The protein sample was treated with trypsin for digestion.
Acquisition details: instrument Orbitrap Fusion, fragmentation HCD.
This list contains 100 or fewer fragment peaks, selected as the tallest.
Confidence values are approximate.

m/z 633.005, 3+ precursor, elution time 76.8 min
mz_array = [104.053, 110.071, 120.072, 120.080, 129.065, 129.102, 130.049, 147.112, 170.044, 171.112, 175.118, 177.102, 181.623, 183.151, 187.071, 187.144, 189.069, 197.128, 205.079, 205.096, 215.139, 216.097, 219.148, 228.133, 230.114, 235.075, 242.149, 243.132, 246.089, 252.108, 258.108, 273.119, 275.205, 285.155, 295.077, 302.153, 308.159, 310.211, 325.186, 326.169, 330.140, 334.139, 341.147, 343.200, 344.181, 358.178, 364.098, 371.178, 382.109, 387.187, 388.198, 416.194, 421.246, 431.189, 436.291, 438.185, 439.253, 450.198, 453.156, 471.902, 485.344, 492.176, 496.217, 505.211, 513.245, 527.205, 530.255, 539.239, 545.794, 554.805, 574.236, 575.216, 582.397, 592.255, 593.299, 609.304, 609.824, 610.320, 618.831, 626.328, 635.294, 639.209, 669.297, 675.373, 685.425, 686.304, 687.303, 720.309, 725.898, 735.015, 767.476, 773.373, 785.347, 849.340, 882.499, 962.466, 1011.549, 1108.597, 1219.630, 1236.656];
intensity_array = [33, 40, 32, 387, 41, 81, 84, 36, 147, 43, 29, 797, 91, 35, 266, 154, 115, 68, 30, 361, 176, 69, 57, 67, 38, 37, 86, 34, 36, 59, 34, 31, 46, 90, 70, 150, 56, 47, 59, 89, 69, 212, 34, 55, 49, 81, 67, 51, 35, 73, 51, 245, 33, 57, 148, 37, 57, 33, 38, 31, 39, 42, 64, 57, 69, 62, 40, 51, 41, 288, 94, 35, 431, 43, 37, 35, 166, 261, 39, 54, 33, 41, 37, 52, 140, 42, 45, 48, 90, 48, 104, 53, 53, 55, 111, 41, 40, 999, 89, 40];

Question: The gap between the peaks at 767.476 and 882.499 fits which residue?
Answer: It works out to 115.023, which fits aspartate (D) (residue mass 115.027).

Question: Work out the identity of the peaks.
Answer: y1 = 147.112; y2 = 275.205; y4 = 485.344; y5 = 582.397; y7 = 767.476; y8 = 882.499; y9 = 1011.549; y10 = 1108.597; y10++ = 554.805; y11 = 1236.656; y11++ = 618.831; y12++ = 675.373; y13++ = 725.898; b2 = 205.096; b3 = 334.139; y1-H2O = 129.102; y10-H2O++ = 545.794; y11-NH3 = 1219.630; y11-H2O++ = 609.824; y11-NH3++ = 610.320; b5-H2O = 530.255; a2 = 177.102; int(IT-CO) = 187.144; int(IT-H2O) = 197.128; int(IT) = 215.139; int(LQ) = 242.149; int(EI) = 243.132; int(EIT-H2O) = 326.169; int(EIT) = 344.181; int(PPLK) = 436.291; int(PEDGQ) = 527.205; imm F = 120.080

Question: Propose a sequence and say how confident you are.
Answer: GFEITLQPEDGQPPLKK - near certain, 99%